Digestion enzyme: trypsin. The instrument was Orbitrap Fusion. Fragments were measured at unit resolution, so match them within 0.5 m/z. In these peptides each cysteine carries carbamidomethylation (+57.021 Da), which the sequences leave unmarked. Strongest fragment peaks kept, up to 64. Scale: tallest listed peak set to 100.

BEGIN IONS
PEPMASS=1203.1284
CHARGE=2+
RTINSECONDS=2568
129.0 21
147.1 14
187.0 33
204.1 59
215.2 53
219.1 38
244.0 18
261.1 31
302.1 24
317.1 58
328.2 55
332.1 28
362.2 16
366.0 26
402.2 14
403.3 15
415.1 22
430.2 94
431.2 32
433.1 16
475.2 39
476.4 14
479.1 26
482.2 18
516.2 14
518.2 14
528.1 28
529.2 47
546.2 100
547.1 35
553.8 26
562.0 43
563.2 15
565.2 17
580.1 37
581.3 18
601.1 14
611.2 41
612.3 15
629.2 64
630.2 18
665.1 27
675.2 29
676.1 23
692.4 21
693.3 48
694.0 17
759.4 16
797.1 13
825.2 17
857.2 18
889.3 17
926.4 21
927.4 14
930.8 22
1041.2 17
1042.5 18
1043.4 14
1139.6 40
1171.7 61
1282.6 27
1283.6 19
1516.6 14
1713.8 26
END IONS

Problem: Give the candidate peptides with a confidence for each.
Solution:
1. TLIM(+15.99)AM(+15.99)PVSFLQDFSYVLLGK (prob. 99%)

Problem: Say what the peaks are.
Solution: y1 at 147.1, y2 at 204.1, y3 at 317.1, y4 at 430.2, y5 at 529.2, y6 at 692.4, y8 at 926.4, y11 at 1282.6, y13 at 1516.6, y15++ at 857.2, y16++ at 930.8, b2 at 215.2, b3 at 328.2, b4 at 475.2, b5 at 546.2, b6 at 693.3, b8 at 889.3, b15 at 1713.8, y1-H2O at 129.0, b5-H2O at 528.1, a2 at 187.0, a5 at 518.2, a6 at 665.1, b6-H2O or y6-NH3 at 675.2, y4 M+1 at 431.2, b4 M+1 at 476.4, b5 M+1 at 547.1, y8 M+1 at 927.4, y11 M+1 at 1283.6

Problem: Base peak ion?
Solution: The signal at m/z 546.2 corresponds to b5, namely the first 5 residues (TLIMA), charge 1+.

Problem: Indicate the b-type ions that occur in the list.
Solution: b2, b3, b4, b5, b6, b8 and b15.